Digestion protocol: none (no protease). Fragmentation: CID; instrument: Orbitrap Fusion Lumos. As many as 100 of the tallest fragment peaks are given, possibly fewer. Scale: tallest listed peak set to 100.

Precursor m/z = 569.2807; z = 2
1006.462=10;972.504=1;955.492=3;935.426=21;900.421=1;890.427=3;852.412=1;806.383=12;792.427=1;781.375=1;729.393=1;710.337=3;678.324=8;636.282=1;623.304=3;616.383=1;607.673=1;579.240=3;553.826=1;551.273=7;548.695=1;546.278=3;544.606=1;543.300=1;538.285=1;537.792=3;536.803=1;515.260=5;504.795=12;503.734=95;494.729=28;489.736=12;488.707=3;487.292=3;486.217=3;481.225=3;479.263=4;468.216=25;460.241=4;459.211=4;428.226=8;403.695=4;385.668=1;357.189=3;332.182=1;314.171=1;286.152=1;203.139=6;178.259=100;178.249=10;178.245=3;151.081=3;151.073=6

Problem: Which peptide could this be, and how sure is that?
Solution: REAASYQEAL (99%)

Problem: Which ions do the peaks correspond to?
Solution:
ion	m/z
y2	203.139
b2	286.152
y3-18	314.171
y3	332.182
b3	357.189
b7^2+	403.695
b4	428.226
b8-18^2+	459.211
y4	460.241
b8^2+	468.216
b9-18^2+	494.729
b9^2+	503.734
b5	515.260
y5	623.304
b6	678.324
y6	710.337
y7	781.375
b7	806.383
y8	852.412
b8	935.426
b9	1006.462

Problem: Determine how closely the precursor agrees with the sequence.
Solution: The theoretical value, m/z 569.2804, yields a relative error of +0.6 ppm.

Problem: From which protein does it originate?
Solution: Glial fibrillary acidic protein (GFAP, P14136), residues 319 to 328.